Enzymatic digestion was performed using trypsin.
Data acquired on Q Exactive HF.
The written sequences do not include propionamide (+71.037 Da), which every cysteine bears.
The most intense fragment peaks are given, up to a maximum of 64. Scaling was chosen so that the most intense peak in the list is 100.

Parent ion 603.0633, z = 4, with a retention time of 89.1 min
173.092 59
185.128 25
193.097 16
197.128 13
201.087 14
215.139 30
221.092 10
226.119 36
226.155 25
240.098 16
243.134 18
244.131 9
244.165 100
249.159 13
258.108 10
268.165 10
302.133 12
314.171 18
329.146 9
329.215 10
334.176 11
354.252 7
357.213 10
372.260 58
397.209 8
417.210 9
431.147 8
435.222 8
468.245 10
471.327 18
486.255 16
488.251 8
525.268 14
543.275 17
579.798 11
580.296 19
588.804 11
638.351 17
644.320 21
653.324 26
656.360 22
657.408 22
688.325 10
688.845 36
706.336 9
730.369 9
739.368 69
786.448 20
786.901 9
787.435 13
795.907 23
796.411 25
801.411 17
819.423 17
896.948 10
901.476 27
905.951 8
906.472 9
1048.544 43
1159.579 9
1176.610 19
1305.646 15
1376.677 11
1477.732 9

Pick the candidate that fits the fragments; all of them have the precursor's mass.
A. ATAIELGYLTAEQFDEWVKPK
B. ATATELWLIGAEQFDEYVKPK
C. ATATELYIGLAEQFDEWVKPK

Selected: A, ATAIELGYLTAEQFDEWVKPK. In terms of matched b and y ions, the counts are 23 for A, 5 for B and 15 for C.

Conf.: firm
Peak annotations: 173.092 -> b2, 185.128 -> internal AI, 193.097 -> internal GY-CO, 197.128 -> internal LT-H2O, 201.087 -> internal AE, 215.139 -> internal LT, 221.092 -> internal GY, 226.119 -> b3-H2O, 226.155 -> y2-H2O, 240.098 -> internal EQ-H2O, 243.134 -> internal IE, 244.131 -> b3, 244.165 -> y2, 258.108 -> internal EQ, 302.133 -> internal TAE, 314.171 -> internal AIE, 329.146 -> internal AEQ, 329.215 -> a4, 334.176 -> internal LGY, 354.252 -> y3-H2O, 357.213 -> b4, 372.260 -> y3, 435.222 -> internal GYLT, 468.245 -> b5-H2O, 471.327 -> y4, 486.255 -> b5, 579.798 -> y9-H2O++, 580.296 -> y9-NH3++, 588.804 -> y9++, 638.351 -> b7-H2O, 644.320 -> y10-H2O++, 653.324 -> y10++, 656.360 -> b7, 657.408 -> y5, 688.845 -> y11++, 730.369 -> y12-H2O++, 739.368 -> y12++, 786.448 -> y6, 786.901 -> y13-H2O++, 795.907 -> y13++, 796.411 -> y13++ 13C, 801.411 -> b8-H2O, 819.423 -> b8, 896.948 -> y15-H2O++, 901.476 -> y7, 905.951 -> y15++, 1048.544 -> y8, 1159.579 -> y9-NH3, 1176.610 -> y9, 1305.646 -> y10, 1376.677 -> y11, 1477.732 -> y12